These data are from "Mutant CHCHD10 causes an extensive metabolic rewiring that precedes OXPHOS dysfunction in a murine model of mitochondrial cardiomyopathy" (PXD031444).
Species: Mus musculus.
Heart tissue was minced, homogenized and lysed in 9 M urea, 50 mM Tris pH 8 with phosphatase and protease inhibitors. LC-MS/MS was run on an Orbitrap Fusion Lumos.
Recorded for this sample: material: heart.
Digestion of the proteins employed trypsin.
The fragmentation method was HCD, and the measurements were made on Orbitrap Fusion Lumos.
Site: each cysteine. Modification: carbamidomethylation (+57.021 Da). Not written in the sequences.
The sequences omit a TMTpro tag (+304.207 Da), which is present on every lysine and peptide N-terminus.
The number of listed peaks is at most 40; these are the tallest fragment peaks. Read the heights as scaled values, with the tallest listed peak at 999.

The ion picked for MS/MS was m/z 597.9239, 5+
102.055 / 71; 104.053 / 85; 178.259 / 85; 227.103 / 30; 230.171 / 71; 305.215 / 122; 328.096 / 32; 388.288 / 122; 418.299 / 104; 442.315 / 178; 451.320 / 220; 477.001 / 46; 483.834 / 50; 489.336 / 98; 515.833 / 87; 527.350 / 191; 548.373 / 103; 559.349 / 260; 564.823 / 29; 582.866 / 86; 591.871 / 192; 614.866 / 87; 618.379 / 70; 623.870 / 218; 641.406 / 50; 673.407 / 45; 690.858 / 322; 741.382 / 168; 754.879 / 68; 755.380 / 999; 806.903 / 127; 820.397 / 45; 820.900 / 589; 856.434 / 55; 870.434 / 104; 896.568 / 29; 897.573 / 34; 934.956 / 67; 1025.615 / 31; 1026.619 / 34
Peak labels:
mz,ion
102.055,imm E
104.053,imm M
305.215,cleaved tag
418.299,b1
442.315,y2++
451.320,y1
483.834,y3-CH4SO++
489.336,b2
515.833,y3++
527.350,y4-CH4SO++
559.349,y4++
591.871,y5-CH4SO++
614.866,y5-H2O++
618.379,b3
623.870,y5++
641.406,y6-CH4SO++
673.407,y6++
690.858,b9++
755.380,b10++
820.900,b11++
870.434,b12++
934.956,b13++
Best match: LAEQAERYDEMVESM[+15.9949]KK
Conf.: 99%
Modified residues: oxidation on M15
Theoretical neutral mass: 2984.5769 Da
Source protein: 14-3-3 protein epsilon (Ywhae, P62259)
Protein positions: 13-29
Organism: Mus musculus
Observed mass: 2984.583 Da
Residues the ladder does not order: Q4-D9